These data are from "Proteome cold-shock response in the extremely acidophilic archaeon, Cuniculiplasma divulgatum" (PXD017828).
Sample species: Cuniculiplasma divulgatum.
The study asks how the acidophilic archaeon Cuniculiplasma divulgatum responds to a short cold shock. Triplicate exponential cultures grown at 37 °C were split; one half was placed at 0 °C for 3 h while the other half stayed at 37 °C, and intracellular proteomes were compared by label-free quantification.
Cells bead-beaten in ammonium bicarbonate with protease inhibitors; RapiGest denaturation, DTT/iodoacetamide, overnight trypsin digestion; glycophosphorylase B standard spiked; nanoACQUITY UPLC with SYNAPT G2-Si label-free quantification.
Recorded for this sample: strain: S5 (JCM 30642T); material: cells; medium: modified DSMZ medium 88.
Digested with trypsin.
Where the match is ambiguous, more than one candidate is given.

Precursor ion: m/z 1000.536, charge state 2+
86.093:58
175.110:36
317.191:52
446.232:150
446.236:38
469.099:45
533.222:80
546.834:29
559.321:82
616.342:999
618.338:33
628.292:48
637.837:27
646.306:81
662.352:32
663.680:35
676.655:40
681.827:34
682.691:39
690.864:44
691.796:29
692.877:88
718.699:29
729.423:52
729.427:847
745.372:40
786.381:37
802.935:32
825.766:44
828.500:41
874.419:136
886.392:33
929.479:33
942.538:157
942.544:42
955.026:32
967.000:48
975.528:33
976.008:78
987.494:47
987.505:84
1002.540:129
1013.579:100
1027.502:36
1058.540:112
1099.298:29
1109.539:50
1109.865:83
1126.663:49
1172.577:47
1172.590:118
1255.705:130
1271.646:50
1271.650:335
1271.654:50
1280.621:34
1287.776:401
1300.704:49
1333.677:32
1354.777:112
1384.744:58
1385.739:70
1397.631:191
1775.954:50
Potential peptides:
  TTTNDIVEIANVLGIEAAR, firm
Share of listed intensity explained: 60%
Bond coverage: 12 of 18
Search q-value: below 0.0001
Protein: DNA-directed RNA polymerase subunit Rpo1C (rpo1C, A0A1R4A8L7)
Protein's organism: Cuniculiplasma divulgatum
Observed mass: 1999.057 Da
Peak labels:
y3	317.191
y4	446.236
y5	559.321
y6	616.342
y7	729.427
y8	828.500
y9	942.538
y10	1013.579
y11	1126.663
y12	1255.705
y13	1354.777
b5	533.222
b6	646.306
b7	745.372
b8	874.419
b9	987.505
b10	1058.540
b11	1172.577
b12	1271.650
b13	1384.744
b6-H2O	628.292
a2	175.110
b13 M+1	1385.739